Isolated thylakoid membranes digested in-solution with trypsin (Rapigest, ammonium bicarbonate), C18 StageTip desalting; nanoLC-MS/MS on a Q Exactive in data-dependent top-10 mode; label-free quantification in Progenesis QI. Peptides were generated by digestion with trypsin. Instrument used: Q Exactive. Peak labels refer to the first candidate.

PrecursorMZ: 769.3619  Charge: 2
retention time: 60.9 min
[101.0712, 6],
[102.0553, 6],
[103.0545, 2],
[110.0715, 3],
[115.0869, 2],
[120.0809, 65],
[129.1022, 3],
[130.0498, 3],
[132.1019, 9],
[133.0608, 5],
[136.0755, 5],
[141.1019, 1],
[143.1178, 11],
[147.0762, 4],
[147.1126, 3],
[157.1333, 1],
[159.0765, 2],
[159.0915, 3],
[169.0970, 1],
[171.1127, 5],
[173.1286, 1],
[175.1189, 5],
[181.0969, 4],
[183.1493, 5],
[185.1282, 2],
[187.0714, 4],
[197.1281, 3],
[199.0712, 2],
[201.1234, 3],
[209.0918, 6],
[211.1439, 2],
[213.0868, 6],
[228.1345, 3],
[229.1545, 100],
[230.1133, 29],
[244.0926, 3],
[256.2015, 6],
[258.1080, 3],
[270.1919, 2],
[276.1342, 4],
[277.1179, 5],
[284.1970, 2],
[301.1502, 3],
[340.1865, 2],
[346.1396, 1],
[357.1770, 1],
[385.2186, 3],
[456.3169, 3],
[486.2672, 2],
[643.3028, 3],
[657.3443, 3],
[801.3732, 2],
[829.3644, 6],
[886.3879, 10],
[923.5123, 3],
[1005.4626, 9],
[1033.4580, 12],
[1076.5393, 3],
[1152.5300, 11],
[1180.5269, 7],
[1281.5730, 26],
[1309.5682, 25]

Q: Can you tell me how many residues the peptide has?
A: Length: 13 residues.

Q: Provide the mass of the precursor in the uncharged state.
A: Neutral mass = 2 × (m/z − 1.00728) = 1536.709 Da.

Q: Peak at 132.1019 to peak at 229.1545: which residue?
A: The spacing comes out at 97.0526. That corresponds to proline (P), residue mass 97.0528.

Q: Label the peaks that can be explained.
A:
* 132.1019 = y1
* 229.1545 = y2
* 270.1919 = b2
* 385.2186 = b3
* 643.3028 = b5
* 829.3644 = b7
* 886.3879 = b8
* 1033.4580 = b9
* 1180.5269 = b10
* 1309.5682 = b11
* 211.1439 = y2-H2O
* 340.1865 = y3-H2O
* 801.3732 = a7
* 1005.4626 = a9
* 1152.5300 = a10
* 1281.5730 = a11
* 159.0765 = int(EG-CO)
* 187.0714 = int(EG)
* 244.0926 = int(GEG)
* 277.1179 = int(FE)
* 102.0553 = imm E
* 120.0809 = imm F

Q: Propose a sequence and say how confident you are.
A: LRDEEGEGFFEPL
Assignment confidence: secure, 99%

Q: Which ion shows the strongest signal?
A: mz=229.1545; ion=y2; description=the last 2 residues (PL), charge 1+

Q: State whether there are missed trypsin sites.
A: Uncut after R2; total 1.

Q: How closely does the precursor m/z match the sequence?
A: m/z calculated: 769.3621. Resulting error: -0.3 ppm.

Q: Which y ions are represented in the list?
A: y1 and y2.